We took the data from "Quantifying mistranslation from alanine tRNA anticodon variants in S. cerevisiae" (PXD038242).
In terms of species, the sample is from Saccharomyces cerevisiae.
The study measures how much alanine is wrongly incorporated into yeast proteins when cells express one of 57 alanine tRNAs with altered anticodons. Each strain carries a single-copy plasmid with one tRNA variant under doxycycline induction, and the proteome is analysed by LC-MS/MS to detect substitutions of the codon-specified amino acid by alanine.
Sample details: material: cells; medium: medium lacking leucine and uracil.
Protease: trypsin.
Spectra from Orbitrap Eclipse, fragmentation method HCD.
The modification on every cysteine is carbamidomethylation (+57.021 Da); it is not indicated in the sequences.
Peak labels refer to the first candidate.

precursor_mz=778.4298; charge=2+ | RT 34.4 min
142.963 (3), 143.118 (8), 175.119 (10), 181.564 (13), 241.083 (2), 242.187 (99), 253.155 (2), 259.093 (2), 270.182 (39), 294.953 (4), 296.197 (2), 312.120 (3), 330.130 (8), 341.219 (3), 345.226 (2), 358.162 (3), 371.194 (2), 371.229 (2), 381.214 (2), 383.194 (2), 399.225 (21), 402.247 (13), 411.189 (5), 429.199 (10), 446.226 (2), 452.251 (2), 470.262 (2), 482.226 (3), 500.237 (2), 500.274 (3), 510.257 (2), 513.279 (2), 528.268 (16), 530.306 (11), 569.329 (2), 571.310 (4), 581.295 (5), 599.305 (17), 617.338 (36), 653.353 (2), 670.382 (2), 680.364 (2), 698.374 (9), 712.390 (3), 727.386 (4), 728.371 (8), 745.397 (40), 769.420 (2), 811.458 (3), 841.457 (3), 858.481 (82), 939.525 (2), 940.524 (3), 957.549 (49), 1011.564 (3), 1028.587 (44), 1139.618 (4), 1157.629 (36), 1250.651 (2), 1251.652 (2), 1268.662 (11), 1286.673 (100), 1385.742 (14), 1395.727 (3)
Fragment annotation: y1 175.119 | y2 345.226 | y3 402.247 | y4 530.306 | y5 617.338 | y6 745.397 | y7 858.481 | y8 957.549 | y9 1028.587 | y10 1157.629 | y11 1286.673 | y12 1385.742 | b2 270.182 | b3 399.225 | b4 528.268 | b5 599.305 | b6 698.374 | b7 811.458 | b8 939.525 | b8 2+ 470.262 | y4-NH3 513.279 | y6-H2O 727.386 | y6-NH3 728.371 | y7-NH3 841.457 | y8-NH3 940.524 | y9-NH3 1011.564 | y10-H2O 1139.618 | y11-H2O 1268.662 | b2-NH3 253.155 | b3-H2O 381.214 | b4-H2O 510.257 | b5-H2O 581.295 | b6-H2O 680.364 | a1 143.118 | a2 242.187 | a3 371.229 | a4 500.274 | a5 571.310 | a6 670.382 | parent-H2O 2+ 769.420 | internal EE-H2O 241.083 | internal EE 259.093 | internal EEA-H2O 312.120 | internal EEA 330.130 | internal VLQ 341.219 | internal VEE 358.162 | internal VEEA 429.199
Sequence: K[Acetyl]VEEAVLQSQGK[Acetyl]R (good)
Mods: acetylation on K1 and acetylation on K12
Calculated mass: 1554.8366 Da
Precursor mass error: +5.4 ppm
Share of listed intensity explained: 93%
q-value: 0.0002
Source protein: Nuclear GTP-binding protein NUG1 (NUG1, P40010)
Neutral mass: 1554.845 Da
Stretches of unproven order: none